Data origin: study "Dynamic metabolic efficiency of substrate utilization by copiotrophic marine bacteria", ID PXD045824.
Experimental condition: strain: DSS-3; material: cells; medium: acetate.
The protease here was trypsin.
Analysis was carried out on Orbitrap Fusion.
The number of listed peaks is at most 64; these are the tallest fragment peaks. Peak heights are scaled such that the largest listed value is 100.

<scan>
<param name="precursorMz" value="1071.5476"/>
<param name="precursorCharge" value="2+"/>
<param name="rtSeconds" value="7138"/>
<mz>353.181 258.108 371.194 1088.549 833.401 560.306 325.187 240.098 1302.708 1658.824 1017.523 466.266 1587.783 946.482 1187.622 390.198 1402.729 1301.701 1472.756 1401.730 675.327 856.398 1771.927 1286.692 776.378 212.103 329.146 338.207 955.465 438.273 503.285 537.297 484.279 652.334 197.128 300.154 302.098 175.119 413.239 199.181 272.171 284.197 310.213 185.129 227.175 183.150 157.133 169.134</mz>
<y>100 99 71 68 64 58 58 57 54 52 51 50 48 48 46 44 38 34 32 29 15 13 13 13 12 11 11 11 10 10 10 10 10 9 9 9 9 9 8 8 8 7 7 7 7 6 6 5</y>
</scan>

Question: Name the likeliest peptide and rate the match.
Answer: EQLLADADVVAALGTDGINEK
Probability: 0.99

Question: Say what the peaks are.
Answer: [(157.133, "int(LA-CO)"), (185.129, "int(LA)"), (199.181, "int(LL-CO)"), (227.175, "int(LL)"), (240.098, "b2-H2O"), (258.108, "b2"), (300.154, "int(LAD)"), (302.098, "int(DAD)"), (353.181, "b3-H2O"), (371.194, "b3"), (390.198, "y3"), (413.239, "int(LLAD)"), (466.266, "b4-H2O"), (484.279, "b4"), (503.285, "y4"), (537.297, "b5-H2O"), (560.306, "y5"), (652.334, "b6-H2O"), (675.327, "y6"), (776.378, "y7"), (833.401, "y8"), (856.398, "b8"), (946.482, "y9"), (955.465, "b9"), (1017.523, "y10"), (1088.549, "y11"), (1187.622, "y12"), (1286.692, "y13"), (1401.730, "y14"), (1402.729, "y14 13C"), (1472.756, "y15"), (1587.783, "y16"), (1658.824, "y17"), (1771.927, "y18")]

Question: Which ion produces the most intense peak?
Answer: m/z 353.181 is due to b3-H2O, that is, the first 3 residues (EQL), charge 1+ after loss of water.

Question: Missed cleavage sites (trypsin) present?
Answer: No site was missed.